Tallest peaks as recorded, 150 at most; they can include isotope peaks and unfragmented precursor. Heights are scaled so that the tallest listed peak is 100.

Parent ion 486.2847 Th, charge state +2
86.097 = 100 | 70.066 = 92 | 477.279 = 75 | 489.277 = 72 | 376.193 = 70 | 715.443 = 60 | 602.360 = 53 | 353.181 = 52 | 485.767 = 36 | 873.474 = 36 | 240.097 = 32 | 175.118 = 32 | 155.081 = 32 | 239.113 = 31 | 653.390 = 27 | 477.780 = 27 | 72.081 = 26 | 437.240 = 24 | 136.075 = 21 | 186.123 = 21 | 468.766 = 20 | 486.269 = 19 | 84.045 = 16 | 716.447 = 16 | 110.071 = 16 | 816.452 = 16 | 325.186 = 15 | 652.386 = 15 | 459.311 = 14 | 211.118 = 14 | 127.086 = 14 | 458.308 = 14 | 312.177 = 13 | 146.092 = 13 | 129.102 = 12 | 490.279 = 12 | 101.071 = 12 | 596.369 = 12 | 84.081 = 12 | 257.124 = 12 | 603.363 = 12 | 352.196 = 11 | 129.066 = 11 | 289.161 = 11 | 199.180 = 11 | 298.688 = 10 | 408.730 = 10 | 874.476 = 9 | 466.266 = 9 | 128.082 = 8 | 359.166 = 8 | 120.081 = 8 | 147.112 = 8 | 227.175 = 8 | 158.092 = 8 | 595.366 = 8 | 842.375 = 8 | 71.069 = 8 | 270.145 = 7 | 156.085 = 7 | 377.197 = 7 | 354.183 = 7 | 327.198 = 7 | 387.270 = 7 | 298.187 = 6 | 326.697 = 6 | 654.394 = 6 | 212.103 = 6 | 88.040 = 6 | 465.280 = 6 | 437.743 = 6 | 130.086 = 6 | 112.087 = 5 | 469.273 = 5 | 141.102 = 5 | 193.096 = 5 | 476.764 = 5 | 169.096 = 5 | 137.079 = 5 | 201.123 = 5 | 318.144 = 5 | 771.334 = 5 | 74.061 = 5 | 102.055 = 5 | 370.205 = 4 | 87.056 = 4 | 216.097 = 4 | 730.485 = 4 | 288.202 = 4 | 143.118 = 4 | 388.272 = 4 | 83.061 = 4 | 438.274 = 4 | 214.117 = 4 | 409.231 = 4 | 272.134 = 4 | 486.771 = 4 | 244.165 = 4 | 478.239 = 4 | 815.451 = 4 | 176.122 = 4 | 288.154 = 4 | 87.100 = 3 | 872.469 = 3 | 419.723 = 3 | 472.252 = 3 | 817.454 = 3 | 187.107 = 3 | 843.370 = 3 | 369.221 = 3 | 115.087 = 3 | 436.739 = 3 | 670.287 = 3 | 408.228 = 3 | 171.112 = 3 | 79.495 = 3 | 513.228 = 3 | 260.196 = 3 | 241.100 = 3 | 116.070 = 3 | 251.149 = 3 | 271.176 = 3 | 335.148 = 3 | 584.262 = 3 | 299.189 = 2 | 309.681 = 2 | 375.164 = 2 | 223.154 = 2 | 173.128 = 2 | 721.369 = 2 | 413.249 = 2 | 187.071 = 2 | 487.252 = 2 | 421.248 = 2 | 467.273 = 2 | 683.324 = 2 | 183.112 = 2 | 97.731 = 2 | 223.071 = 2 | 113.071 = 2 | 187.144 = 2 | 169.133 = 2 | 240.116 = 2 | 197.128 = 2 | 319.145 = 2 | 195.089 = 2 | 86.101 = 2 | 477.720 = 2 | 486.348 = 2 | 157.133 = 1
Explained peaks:
Q-NH3 immonium 84.045
L/I immonium 86.097
L/I immonium M+1 87.100
a1 101.071
R-NH3 immonium 112.087
y1-NH3 158.092
internal-IS-CO 173.128
y1 175.118
y1 M+1 176.122
internal-IS-H2O 183.112
internal-LL-CO 199.180
internal-IS 201.123
internal-LL 227.175
b2-H2O 239.113
b2-NH3 240.097
b2-H2O M+1 240.116
b2-NH3 M+1 241.100
b2 257.124
y3-NH3 272.134
y3 289.161
b3-H2O 352.196
b3-NH3 353.181
b3-NH3 M+1 354.183
y4-NH3 359.166
b3 370.205
y4 376.193
y4 M+1 377.197
y8-H2O 2+ 413.249
b4-H2O 465.280
b4-NH3 466.266
b4-NH3 M+1 467.273
y5-NH3 472.252
parent-H2O 2+ 477.279
parent-H2O 2+ M+1 477.780
y5 489.277
y5 M+1 490.279
b5 596.369
y6 602.360
y6 M+1 603.363
y7 715.443
y7 M+1 716.447
Interpretation: QQLLISGGR
How sure: 0.99
Monoisotopic mass: 970.5560 Da
Precursor mass error: -1.2 ppm
Bonds covered: 6 of 8
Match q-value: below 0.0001
Protein: DmX-like protein 2 (Dmxl2, Q8BPN8)
Species: Mus musculus
Neutral mass: 970.555 Da
Residues whose order the peaks leave open: none

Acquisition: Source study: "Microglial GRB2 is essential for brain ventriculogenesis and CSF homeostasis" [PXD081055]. Sample source (organism): Mus musculus. The sample: material: whole brain; genotype: microglia-specific Grb2 knockout (Cx3cr1-Cre Grb2 fl/fl); health: hydrocephalus. Proteins were cut into peptides with trypsin. Instrument: Q Exactive Plus (fragmentation by HCD).